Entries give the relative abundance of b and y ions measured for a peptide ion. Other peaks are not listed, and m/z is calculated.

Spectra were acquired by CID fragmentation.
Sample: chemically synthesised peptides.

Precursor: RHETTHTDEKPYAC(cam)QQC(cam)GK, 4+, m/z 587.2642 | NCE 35
[
- 204.134 (40) (y2)
- 209.107 (14) (b5+++)
- 212.109 (15) (b3++)
- 254.793 (4) (b6+++)
- 294.167 (83) (b2)
- 313.156 (17) (b5++)
- 364.165 (96) (y3)
- 381.686 (183) (b6++)
- 390.660 (72) (y6++)
- 412.530 (6) (b10+++)
- 423.210 (292) (b3)
- 426.179 (30) (y7++)
- 432.210 (187) (b7++)
- 444.881 (48) (b11+++)
- 456.873 (31) (y11+++)
- 489.723 (366) (b8++)
- 492.223 (170) (y4)
- 495.215 (15) (y12+++)
- 499.236 (204) (b12+++)
- 507.710 (314) (y8++)
- 522.915 (133) (b13+++)
- 524.258 (146) (b4)
- 528.898 (76) (y13+++)
- 554.244 (152) (b9++)
- 556.237 (478) (y9++)
- 574.584 (567) (y14+++)
- 576.258 (603) (b14+++)
- 608.266 (112) (y15+++)
- 618.292 (123) (b10++)
- 618.944 (225) (b15+++)
- 620.282 (165) (y5)
- 620.284 (165) (y10++)
- 625.305 (288) (b5)
- 666.818 (21) (b11++)
- 684.805 (383) (y11++)
- 684.963 (383) (y17+++)
- 730.649 (237) (y18+++)
- 733.981 (258) (b18+++)
- 742.319 (188) (y12++)
- 748.350 (86) (b12++)
- 762.364 (121) (b6)
- 780.313 (321) (y6)
- 783.868 (185) (b13++)
- 792.843 (1000) (y13++)
- 851.350 (314) (y7)
- 861.372 (95) (y14++)
- 863.884 (51) (b14++)
- 911.896 (14) (y15++)
- 927.913 (12) (b15++)
- 962.420 (9) (y16++)
- 978.439 (18) (b8)
- 1014.413 (23) (y8)
- 1095.471 (6) (y18++)
- 1107.481 (12) (b9)
- 1111.466 (194) (y9)
- 1235.576 (4) (b10)
- 1368.604 (1) (y11)
- 1566.729 (5) (b13)
]

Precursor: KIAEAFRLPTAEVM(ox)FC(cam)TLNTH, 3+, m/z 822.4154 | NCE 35
[
- 242.186 (16) (b2)
- 257.124 (22) (y2)
- 257.155 (22) (b5++)
- 293.153 (17) (y5++)
- 313.223 (8) (b3)
- 371.167 (69) (y3)
- 373.169 (36) (y6++)
- 408.740 (25) (b7++)
- 442.266 (34) (b4)
- 465.282 (35) (b8++)
- 484.251 (55) (y4)
- 513.303 (59) (b5)
- 520.220 (65) (y8++)
- 564.332 (45) (b10++)
- 569.755 (50) (y9++)
- 585.299 (107) (y5)
- 599.851 (96) (b11++)
- 634.276 (87) (y10++)
- 660.372 (84) (b6)
- 664.372 (180) (b12++)
- 713.906 (376) (b13++)
- 720.318 (69) (y12++)
- 745.330 (226) (y6)
- 768.845 (142) (y13++)
- 787.424 (332) (b14++)
- 816.473 (18) (b7)
- 825.387 (8) (y14++)
- 860.958 (84) (b15++)
- 892.398 (266) (y7)
- 903.437 (109) (y15++)
- 929.557 (106) (b8)
- 940.974 (52) (b16++)
- 976.971 (103) (y16++)
- 991.497 (109) (b17++)
- 1012.490 (320) (y17++)
- 1026.609 (68) (b9)
- 1039.434 (242) (y8)
- 1048.039 (260) (b18++)
- 1077.011 (86) (y18++)
- 1105.061 (254) (b19++)
- 1112.530 (1000) (y19++)
- 1127.657 (75) (b10)
- 1138.502 (126) (y9)
- 1155.585 (512) (b20++)
- 1169.072 (701) (y20++)
- 1198.694 (48) (b11)
- 1267.545 (35) (y10)
- 1327.737 (48) (b12)
- 1338.582 (16) (y11)
- 1426.805 (56) (b13)
- 1439.629 (9) (y12)
- 1536.682 (11) (y13)
- 1573.841 (3) (b14)
- 1649.766 (5) (y14)
- 1720.909 (3) (b15)
- 1952.936 (1) (y16)
]

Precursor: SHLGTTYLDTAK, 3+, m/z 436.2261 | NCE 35
[
- 147.113 (36) (y1)
- 160.102 (1) (y3++)
- 198.106 (5) (b4++)
- 218.150 (39) (y2)
- 225.098 (20) (b2)
- 248.629 (13) (b5++)
- 274.158 (220) (y5++)
- 299.153 (195) (b6++)
- 319.198 (139) (y3)
- 338.182 (17) (b3)
- 355.690 (595) (y6++)
- 380.685 (603) (b7++)
- 395.204 (29) (b4)
- 406.213 (208) (y7++)
- 434.225 (11) (y4)
- 437.227 (4) (b8++)
- 456.737 (15) (y8++)
- 485.248 (10) (y9++)
- 494.740 (51) (b9++)
- 496.251 (109) (b5)
- 545.264 (57) (b10++)
- 547.309 (1000) (y5)
- 597.299 (364) (b6)
- 610.320 (12) (y11++)
- 710.372 (377) (y6)
- 760.362 (180) (b7)
- 811.420 (9) (y7)
- 969.489 (1) (y9)
]

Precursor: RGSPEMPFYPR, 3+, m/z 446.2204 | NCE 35
[
- 151.085 (1) (b3++)
- 175.119 (11) (y1)
- 214.130 (2) (b2)
- 218.121 (5) (y3++)
- 264.132 (7) (b5++)
- 272.172 (14) (y2)
- 291.655 (5) (y4++)
- 301.162 (4) (b3)
- 329.652 (96) (b6++)
- 340.182 (1000) (y5++)
- 378.179 (39) (b7++)
- 398.215 (7) (b4)
- 405.702 (67) (y6++)
- 435.235 (41) (y3)
- 451.713 (8) (b8++)
- 470.223 (1) (y7++)
- 527.257 (233) (b5)
- 533.245 (20) (b9++)
- 562.266 (27) (y9++)
- 581.771 (5) (b10++)
- 582.303 (38) (y4)
- 590.776 (2) (y10++)
- 658.298 (402) (b6)
- 679.356 (242) (y5)
- 755.350 (1) (b7)
- 810.397 (5) (y6)
- 902.419 (2) (b8)
- 939.439 (1) (y7)
- 1065.482 (1) (b9)
]

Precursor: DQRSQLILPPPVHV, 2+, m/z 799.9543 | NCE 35
[
- 244.093 (2) (b2)
- 255.145 (54) (y2)
- 354.214 (5) (y3)
- 400.194 (6) (b3)
- 421.230 (4) (b7++)
- 436.274 (1) (y8++)
- 451.266 (44) (y4)
- 477.772 (3) (b8++)
- 487.226 (5) (b4)
- 526.298 (18) (b9++)
- 548.319 (139) (y5)
- 574.825 (24) (b10++)
- 600.361 (4) (y11++)
- 615.284 (15) (b5)
- 623.351 (16) (b11++)
- 645.372 (864) (y6)
- 672.885 (12) (b12++)
- 678.411 (16) (y12++)
- 728.369 (29) (b6)
- 741.415 (306) (b13++)
- 742.441 (814) (y13++)
- 758.456 (158) (y7)
- 841.453 (200) (b7)
- 871.540 (9) (y8)
- 954.537 (1000) (b8)
- 984.624 (8) (y9)
- 1051.589 (77) (b9)
- 1112.683 (5) (y10)
- 1148.642 (20) (b10)
- 1199.715 (10) (y11)
- 1245.695 (3) (b11)
- 1344.763 (205) (b12)
- 1355.816 (2) (y12)
- 1481.822 (1) (b13)
- 1483.874 (1) (y13)
]

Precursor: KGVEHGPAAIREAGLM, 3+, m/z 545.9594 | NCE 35
[
- 186.124 (1) (b2)
- 263.142 (15) (y2)
- 276.150 (7) (b5++)
- 285.192 (2) (b3)
- 304.661 (5) (b6++)
- 320.164 (6) (y3)
- 353.188 (11) (b7++)
- 388.706 (38) (b8++)
- 391.201 (3) (y4)
- 395.218 (3) (y7++)
- 414.235 (7) (b4)
- 424.225 (36) (b9++)
- 430.737 (1) (y8++)
- 466.255 (1) (y9++)
- 480.767 (24) (b10++)
- 514.781 (64) (y10++)
- 520.244 (4) (y5)
- 543.292 (1) (y11++)
- 551.294 (11) (b5)
- 558.817 (14) (b11++)
- 608.315 (28) (b6)
- 611.822 (12) (y12++)
- 623.339 (20) (b12++)
- 658.857 (85) (b13++)
- 676.343 (38) (y13++)
- 676.345 (38) (y6)
- 687.368 (234) (b14++)
- 705.368 (1) (b7)
- 725.877 (14) (y14++)
- 743.910 (1000) (b15++)
- 754.388 (205) (y15++)
- 776.405 (2) (b8)
- 789.429 (29) (y7)
- 847.442 (7) (b9)
- 860.466 (27) (y8)
- 931.503 (11) (y9)
- 960.526 (1) (b10)
- 1028.556 (9) (y10)
- 1085.577 (6) (y11)
- 1245.670 (1) (b12)
- 1351.679 (1) (y13)
]

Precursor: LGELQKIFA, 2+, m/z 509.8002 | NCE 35
[
- 171.113 (41) (b2)
- 237.123 (501) (y2)
- 300.155 (134) (b3)
- 303.684 (2) (y5++)
- 335.200 (4) (b6++)
- 350.207 (26) (y3)
- 360.226 (11) (y6++)
- 391.742 (56) (b7++)
- 413.239 (122) (b4)
- 424.747 (35) (y7++)
- 453.258 (67) (y8++)
- 465.276 (217) (b8++)
- 478.302 (182) (y4)
- 541.298 (148) (b5)
- 606.361 (214) (y5)
- 669.393 (106) (b6)
- 719.445 (161) (y6)
- 782.477 (1000) (b7)
- 848.488 (61) (y7)
- 905.509 (79) (y8)
- 929.545 (46) (b8)
]

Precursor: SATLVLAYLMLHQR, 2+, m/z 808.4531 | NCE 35
[
- 260.124 (35) (b3)
- 303.178 (114) (y2)
- 373.208 (61) (b4)
- 440.236 (367) (y3)
- 472.277 (99) (b5)
- 480.758 (36) (y7++)
- 516.276 (30) (y8++)
- 553.320 (410) (y4)
- 572.818 (76) (y9++)
- 585.361 (91) (b6)
- 622.353 (101) (y10++)
- 656.398 (121) (b7)
- 657.368 (70) (b12++)
- 684.361 (624) (y5)
- 721.397 (48) (b13++)
- 729.419 (238) (y12++)
- 797.445 (523) (y6)
- 819.461 (71) (b8)
- 932.545 (199) (b9)
- 960.508 (742) (y7)
- 1031.546 (1000) (y8)
- 1063.586 (147) (b10)
- 1144.630 (639) (y9)
- 1176.670 (86) (b11)
- 1243.698 (174) (y10)
- 1313.729 (179) (b12)
- 1356.782 (41) (y11)
- 1441.787 (93) (b13)
- 1457.830 (7) (y12)
- 1528.867 (1) (y13)
]

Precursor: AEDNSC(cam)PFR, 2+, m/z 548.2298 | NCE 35
[
- 175.119 (77) (y1)
- 201.087 (209) (b2)
- 290.139 (3) (y4++)
- 316.114 (87) (b3)
- 322.187 (48) (y2)
- 333.655 (4) (y5++)
- 390.677 (3) (y6++)
- 419.240 (1000) (y3)
- 430.157 (118) (b4)
- 448.190 (114) (y7++)
- 512.711 (76) (y8++)
- 517.189 (183) (b5)
- 579.271 (409) (y4)
- 666.303 (286) (y5)
- 677.220 (220) (b6)
- 774.272 (13) (b7)
- 780.346 (201) (y6)
- 895.373 (801) (y7)
- 921.341 (90) (b8)
- 1024.415 (4) (y8)
]

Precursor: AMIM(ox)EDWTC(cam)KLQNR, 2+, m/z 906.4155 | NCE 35
[
- 289.162 (80) (y2)
- 316.169 (47) (b3)
- 417.220 (270) (y3)
- 460.243 (16) (y7++)
- 463.204 (46) (b4)
- 530.305 (391) (y4)
- 553.282 (47) (y8++)
- 592.247 (19) (b5)
- 610.796 (53) (y9++)
- 641.767 (28) (b10++)
- 658.399 (195) (y5)
- 675.317 (92) (y10++)
- 698.309 (14) (b11++)
- 707.274 (170) (b6)
- 748.835 (246) (y11++)
- 762.338 (28) (b12++)
- 805.377 (403) (y12++)
- 818.430 (426) (y6)
- 819.360 (178) (b13++)
- 870.897 (107) (y13++)
- 893.353 (95) (b7)
- 919.478 (453) (y7)
- 994.401 (59) (b8)
- 1105.557 (1000) (y8)
- 1154.432 (39) (b9)
- 1220.584 (457) (y9)
- 1282.526 (42) (b10)
- 1349.627 (237) (y10)
- 1395.611 (118) (b11)
- 1496.662 (81) (y11)
- 1523.669 (72) (b12)
- 1609.746 (27) (y12)
- 1637.712 (97) (b13)
]